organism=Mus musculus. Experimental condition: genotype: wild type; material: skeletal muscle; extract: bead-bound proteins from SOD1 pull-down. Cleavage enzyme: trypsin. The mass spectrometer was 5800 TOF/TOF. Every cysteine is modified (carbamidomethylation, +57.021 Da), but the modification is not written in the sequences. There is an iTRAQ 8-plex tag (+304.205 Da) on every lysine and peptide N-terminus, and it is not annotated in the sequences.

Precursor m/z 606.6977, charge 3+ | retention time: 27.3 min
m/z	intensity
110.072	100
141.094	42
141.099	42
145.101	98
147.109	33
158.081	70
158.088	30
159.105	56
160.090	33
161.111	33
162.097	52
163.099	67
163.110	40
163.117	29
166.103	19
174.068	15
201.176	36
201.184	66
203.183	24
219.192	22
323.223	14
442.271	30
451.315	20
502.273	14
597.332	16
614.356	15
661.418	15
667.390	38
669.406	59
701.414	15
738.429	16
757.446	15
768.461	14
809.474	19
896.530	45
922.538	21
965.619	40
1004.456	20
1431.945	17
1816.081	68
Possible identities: {"HLNVQIAASEK": "99%"}
Mods: only the fixed ones
Chemical formula: C66[13C]14H136N22[15N]2O23
Precursor mass error: +5.1 ppm
Share of listed intensity explained: 25%
Bond coverage: 8 of 10
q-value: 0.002
Neutral mass: 1817.071 Da
Assigned peaks:
  110.072 immonium H
  442.271 b1
  451.315 y1
  667.390 y3
  669.406 b3
  738.429 y4
  768.461 b4
  809.474 y5
  896.530 b5
  922.538 y6